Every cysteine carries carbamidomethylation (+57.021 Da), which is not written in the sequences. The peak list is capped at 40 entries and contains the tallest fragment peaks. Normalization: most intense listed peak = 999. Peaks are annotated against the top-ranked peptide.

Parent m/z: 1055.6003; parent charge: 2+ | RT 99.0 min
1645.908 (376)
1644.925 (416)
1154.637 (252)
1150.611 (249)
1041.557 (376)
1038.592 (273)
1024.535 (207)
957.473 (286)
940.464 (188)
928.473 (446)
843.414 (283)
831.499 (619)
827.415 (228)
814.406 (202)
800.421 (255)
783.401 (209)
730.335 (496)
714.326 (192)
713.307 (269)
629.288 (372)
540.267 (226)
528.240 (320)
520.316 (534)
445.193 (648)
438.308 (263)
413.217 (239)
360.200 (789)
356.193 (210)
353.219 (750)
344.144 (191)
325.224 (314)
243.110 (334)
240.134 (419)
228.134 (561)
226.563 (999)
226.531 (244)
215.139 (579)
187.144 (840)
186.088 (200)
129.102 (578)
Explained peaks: 520.316 y4, 831.499 y7, 1150.611 y10, 1644.925 y15, 353.219 b4, 129.102 y1-H2O, 325.224 a4
Top candidate: IPAALPNGLLGFDPTLPLYK
How sure: 0.90
Modifications: none
Elemental formula: C102H160N22O26
Mass error: -0.6 ppm
Matched intensity: 22%
Cleavages seen: 5 of 19

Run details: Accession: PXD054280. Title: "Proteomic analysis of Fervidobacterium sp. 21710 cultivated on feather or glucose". Proteins extracted by bead-beating, short SDS-PAGE migration, single band excised, cysteines alkylated, trypsin digestion; peptides analysed on Orbitrap Exploris 480 in data-dependent mode; spectral counting. Sample conditions: organism: Fervidobacterium sp; strain: DSM 21710; genome: CP126500. Enzymatic digestion was performed using trypsin. Source instrument: Orbitrap Exploris 480.